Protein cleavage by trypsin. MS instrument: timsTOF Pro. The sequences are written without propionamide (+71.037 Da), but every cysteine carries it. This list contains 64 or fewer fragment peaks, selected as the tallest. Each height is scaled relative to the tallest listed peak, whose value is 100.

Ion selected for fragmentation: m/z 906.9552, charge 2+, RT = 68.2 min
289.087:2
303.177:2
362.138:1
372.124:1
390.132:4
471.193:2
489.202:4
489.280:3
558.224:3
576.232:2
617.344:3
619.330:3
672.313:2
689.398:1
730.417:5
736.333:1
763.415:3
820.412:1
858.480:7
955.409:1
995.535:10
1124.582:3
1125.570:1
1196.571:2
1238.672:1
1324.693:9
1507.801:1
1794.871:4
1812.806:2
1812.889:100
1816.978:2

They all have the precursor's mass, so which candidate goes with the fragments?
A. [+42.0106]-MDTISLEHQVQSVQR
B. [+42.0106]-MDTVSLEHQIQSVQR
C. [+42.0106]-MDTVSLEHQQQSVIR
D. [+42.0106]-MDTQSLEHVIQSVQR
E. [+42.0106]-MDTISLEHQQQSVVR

B; [+42.0106]-MDTVSLEHQIQSVQR.

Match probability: 0.99
Marked peaks:
| m/z | ion |
|---|---|
| 303.177 | y2 +QR |
| 489.280 | y4 +SV |
| 617.344 | y5 +Q |
| 730.417 | y6 +I |
| 858.480 | y7 +Q |
| 995.535 | y8 +H |
| 1124.582 | y9 +E |
| 619.330 | y10^2+ +L |
| 1324.693 | y11 +S |
| 820.412 | y14^2+ +DTV |
| 289.087 | b2 +[+42.0106]-MD |
| 390.132 | b3 +T |
| 489.202 | b4 +V |
| 576.232 | b5 +S |
| 955.409 | b8 +LEH |
| 1196.571 | b10 +QI |
| 1507.801 | y13-NH3 |
| 372.124 | b3-H2O |
| 471.193 | b4-H2O |
| 558.224 | b5-H2O |
| 362.138 | a3 |
| 1812.889 | prec |